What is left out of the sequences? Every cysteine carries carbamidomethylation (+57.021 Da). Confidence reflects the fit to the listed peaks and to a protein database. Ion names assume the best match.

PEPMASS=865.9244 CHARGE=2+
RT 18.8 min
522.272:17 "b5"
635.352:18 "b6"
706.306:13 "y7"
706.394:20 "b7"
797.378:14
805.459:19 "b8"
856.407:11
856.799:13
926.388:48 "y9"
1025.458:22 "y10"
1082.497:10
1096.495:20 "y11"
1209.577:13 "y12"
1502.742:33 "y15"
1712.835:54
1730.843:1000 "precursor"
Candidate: LDHGVLAVGYGSDN(deam)GQK [0.65] / LDHGVLAVGYGSDNGQ(deam)K [0.15] / another sequence or form [0.20]

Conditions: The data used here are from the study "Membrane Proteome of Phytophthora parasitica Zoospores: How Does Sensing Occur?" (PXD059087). Sample organism: Phytophthora nicotianae. Experimental condition: material: zoospore flagella membrane fraction; time: zoospore stage; medium: V8 liquid medium, then 2% water agar for 7 days, zoospores released in water; extract: membrane-enriched (Mem-PER), SDS-PAGE gel band in-gel tryptic digest. Proteins were proteolysed with trypsin. The mass spectrometer used for acquisition was timsTOF Pro.